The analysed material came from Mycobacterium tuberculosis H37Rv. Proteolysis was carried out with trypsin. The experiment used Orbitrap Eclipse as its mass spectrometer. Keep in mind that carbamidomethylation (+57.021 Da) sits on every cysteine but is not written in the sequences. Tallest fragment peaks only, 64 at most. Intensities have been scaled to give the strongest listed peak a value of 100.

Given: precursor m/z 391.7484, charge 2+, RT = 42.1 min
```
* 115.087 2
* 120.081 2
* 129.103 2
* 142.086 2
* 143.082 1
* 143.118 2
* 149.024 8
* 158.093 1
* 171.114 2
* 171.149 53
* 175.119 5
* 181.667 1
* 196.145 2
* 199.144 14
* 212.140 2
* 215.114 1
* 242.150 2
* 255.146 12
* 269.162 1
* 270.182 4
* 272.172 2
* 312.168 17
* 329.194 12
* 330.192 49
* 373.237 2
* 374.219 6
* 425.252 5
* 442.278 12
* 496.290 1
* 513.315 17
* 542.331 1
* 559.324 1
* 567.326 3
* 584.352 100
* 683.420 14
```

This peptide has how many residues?
A total of 8 residues.

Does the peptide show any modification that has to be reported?
Modifications to report: none.

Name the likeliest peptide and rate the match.
VVAALGPR - confident

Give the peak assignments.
[(175.119, "y1"), (272.172, "y2"), (329.194, "y3"), (442.278, "y4"), (513.315, "y5"), (584.352, "y6"), (683.420, "y7"), (199.144, "b2"), (270.182, "b3"), (158.093, "y1-17"), (255.146, "y2-17"), (312.168, "y3-17"), (425.252, "y4-17"), (496.290, "y5-17"), (567.326, "y6-17"), (171.149, "a2"), (115.087, "internal AA-28"), (143.082, "internal AA"), (143.118, "internal VA-28"), (171.114, "internal VA"), (242.150, "internal VAA")]

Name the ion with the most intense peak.
m/z 584.352 = y6; the last 6 residues (AALGPR), charge 1+.

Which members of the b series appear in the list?
b2 and b3.

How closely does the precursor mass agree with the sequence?
Calc. m/z 391.7478, error +1.6 ppm.